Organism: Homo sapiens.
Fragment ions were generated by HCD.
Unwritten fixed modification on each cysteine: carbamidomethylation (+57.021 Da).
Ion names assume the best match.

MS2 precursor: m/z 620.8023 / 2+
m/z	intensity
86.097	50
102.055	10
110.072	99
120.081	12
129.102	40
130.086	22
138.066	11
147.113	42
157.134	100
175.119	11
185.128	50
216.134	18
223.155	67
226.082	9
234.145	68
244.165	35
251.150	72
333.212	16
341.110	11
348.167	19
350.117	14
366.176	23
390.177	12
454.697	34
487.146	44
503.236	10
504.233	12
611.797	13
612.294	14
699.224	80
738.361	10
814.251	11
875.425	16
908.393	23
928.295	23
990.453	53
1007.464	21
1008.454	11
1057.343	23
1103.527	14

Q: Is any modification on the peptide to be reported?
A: Modifications to report: none.

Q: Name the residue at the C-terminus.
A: Lysine, K.

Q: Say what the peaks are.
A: y1 147.113, y2 234.145, y3 333.212, y6 738.361, y7 875.425, y8 990.453, y9 1103.527, b2 251.150, b3 366.176, b4 503.236, b6++ 390.177, b7 908.393, b7++ 454.697, b8 1007.464, b8++ 504.233, y1-H2O 129.102, y1-NH3 130.086, y2-H2O 216.134, b3-H2O 348.167, a2 223.155, precursor-H2O++ 611.797, precursor-NH3++ 612.294, Imm-L/I 86.097, Imm-E 102.055, Imm-H 110.072, Imm-F 120.081

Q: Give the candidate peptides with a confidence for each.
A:
1. HLDHFEEVSK	0.99

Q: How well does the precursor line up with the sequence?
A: m/z (calc) = 620.8015; error = +1.3 ppm.

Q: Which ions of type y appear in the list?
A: y1, y2, y3, y6, y7, y8 and y9.